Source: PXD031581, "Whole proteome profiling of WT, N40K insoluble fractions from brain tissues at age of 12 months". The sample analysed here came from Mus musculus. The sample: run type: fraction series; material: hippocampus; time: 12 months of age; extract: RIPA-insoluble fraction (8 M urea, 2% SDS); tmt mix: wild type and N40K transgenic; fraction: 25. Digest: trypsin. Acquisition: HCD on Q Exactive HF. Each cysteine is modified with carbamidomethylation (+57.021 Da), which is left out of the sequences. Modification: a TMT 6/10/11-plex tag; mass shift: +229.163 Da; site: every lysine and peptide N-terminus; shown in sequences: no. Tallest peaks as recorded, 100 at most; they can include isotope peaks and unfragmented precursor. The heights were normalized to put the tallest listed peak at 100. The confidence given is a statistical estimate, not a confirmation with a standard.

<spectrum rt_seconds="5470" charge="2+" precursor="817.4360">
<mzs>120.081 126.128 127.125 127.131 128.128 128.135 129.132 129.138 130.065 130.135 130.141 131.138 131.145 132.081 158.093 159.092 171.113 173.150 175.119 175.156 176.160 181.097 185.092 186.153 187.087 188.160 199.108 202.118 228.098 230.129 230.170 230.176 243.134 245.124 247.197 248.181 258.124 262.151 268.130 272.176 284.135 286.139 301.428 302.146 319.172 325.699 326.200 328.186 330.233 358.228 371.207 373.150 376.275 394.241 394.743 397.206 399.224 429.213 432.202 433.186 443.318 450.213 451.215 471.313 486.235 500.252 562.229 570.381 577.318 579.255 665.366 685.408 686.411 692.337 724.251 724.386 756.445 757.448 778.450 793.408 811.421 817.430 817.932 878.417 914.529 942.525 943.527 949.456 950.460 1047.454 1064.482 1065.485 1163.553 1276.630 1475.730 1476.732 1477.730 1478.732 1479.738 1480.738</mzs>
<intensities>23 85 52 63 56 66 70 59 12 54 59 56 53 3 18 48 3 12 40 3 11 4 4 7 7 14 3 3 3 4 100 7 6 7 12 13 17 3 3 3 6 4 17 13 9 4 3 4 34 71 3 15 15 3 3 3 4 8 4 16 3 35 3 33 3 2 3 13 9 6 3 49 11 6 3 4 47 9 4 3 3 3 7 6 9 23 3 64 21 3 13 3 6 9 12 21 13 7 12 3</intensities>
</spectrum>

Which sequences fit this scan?
QLVDAWIEMGSR
Probability correct: 0.99

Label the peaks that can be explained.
[(126.128, "reporter"), (127.125, "reporter"), (127.131, "reporter"), (128.128, "reporter"), (128.135, "reporter"), (129.132, "reporter"), (129.138, "reporter"), (130.135, "reporter"), (130.141, "reporter"), (131.138, "reporter"), (131.145, "reporter"), (158.093, "y1-NH3"), (159.092, "immonium W"), (175.119, "y1"), (230.129, "internal-AW-CO"), (230.170, "intact tag"), (243.134, "internal-IE"), (245.124, "y2-NH3"), (258.124, "internal-AW"), (262.151, "y2"), (286.139, "internal-VDA"), (302.146, "y3-NH3"), (319.172, "y3"), (328.186, "internal-LVD"), (330.233, "a1"), (358.228, "b1"), (371.207, "internal-AWI"), (373.150, "internal-DAW"), (399.224, "internal-LVDA"), (429.213, "internal-WIE"), (432.202, "y4-H2O"), (433.186, "y4-NH3"), (443.318, "a2"), (450.213, "y4"), (451.215, "y4 13C"), (471.313, "b2"), (486.235, "internal-DAWI"), (500.252, "internal-AWIE"), (562.229, "y5-NH3"), (570.381, "b3"), (579.255, "y5"), (685.408, "b4"), (686.411, "b4 13C"), (692.337, "y6"), (756.445, "b5"), (757.448, "b5 13C"), (817.430, "parent^2"), (878.417, "y7"), (914.529, "a6"), (942.525, "b6"), (943.527, "b6 13C"), (949.456, "y8"), (950.460, "y8 13C"), (1047.454, "y9-NH3"), (1064.482, "y9"), (1065.485, "y9 13C"), (1163.553, "y10"), (1276.630, "y11")]

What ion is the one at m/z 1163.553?
The signal at m/z 1163.553 corresponds to y10, namely the last 10 residues (VDAWIEMGSR), charge 1+.

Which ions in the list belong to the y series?
y1, y2, y3, y4, y5, y6, y7, y8, y9, y10 and y11.

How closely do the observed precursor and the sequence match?
That is an error of +4.8 ppm, since the calculated m/z is 817.4321.